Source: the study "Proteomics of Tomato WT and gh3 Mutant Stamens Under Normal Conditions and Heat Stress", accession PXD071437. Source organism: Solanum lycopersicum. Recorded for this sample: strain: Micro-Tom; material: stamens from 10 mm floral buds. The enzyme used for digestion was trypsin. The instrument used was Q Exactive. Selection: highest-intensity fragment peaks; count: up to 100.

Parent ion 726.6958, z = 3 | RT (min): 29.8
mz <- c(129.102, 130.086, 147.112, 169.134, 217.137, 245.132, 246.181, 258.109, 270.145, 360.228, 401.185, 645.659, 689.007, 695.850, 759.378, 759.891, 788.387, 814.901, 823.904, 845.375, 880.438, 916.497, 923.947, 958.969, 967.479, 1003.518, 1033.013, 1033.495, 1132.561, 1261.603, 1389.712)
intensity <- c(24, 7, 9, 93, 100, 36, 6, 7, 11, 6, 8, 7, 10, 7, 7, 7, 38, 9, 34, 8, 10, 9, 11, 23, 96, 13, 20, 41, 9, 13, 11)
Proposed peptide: IMSSIEQKEESKGNEQNVK
Chance of being right: 0.99
Modified residues: none
Error: +1.0 ppm
Explained intensity: 74%
Measured neutral mass: 2177.066 Da
Fragment annotation: 217.137: a2 | 967.479: y17++ | 788.387: y7 | 245.132: b2 | 823.904: y14++ | 129.102: y1-H2O | 958.969: y17-NH3++ | 1033.013: y18++ | 1003.518: y9 | 1261.603: y11 | 923.947: y16++ | 1389.712: y12 | 880.438: y15++ | 147.112: y1 | 814.901: y14-H2O++ | 916.497: y8 | 1132.561: y10 | 401.185: b4-H2O | 695.850: b12++ | 759.378: y13++ | 130.086: y1-NH3 | 258.109: int EQ | 360.228: y3 | 246.181: y2